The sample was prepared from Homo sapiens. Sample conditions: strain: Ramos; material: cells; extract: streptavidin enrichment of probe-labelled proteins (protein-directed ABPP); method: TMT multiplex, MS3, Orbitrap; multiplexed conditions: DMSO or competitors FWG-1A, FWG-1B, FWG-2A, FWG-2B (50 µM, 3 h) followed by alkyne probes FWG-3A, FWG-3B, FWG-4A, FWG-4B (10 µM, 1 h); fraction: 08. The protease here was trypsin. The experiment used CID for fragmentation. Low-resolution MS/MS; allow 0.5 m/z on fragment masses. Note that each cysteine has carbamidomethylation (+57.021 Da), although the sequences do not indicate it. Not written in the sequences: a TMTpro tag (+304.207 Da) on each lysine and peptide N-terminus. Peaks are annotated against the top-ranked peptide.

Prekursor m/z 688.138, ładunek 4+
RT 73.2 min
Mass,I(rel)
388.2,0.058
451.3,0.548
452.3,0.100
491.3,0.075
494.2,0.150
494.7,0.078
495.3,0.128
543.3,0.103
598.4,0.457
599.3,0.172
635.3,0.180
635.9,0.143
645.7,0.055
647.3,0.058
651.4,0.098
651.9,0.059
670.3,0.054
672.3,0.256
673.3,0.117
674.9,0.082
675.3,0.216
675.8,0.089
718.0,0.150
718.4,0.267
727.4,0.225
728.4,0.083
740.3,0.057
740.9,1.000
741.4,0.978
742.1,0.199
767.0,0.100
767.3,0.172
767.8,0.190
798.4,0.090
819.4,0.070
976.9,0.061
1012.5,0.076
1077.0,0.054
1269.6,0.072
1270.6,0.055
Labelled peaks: 451.3 (y1), 452.3 (y1 isotope), 598.4 (y2), 599.3 (y2 isotope), 635.3 (y8++), 647.3 (b3), 727.4 (y3), 728.4 (y3 isotope), 740.9 (b8++), 798.4 (y4), 976.9 (b12++), 1012.5 (b13++), 1077.0 (b14++), 1269.6 (y8), 1270.6 (y8 isotope)
Likeliest peptide: QLTSQDAKPTCLAEFK (strong)
Modifications: only the fixed ones; Protein match: Protein-tyrosine kinase 2-beta (PTK2B, Q14289); Protein positions: 288-303; Protein's organism: Homo sapiens; Observed mass: 2748.523 Da; Residues the ladder does not order: Q1-T3, S4-K8, P9-L12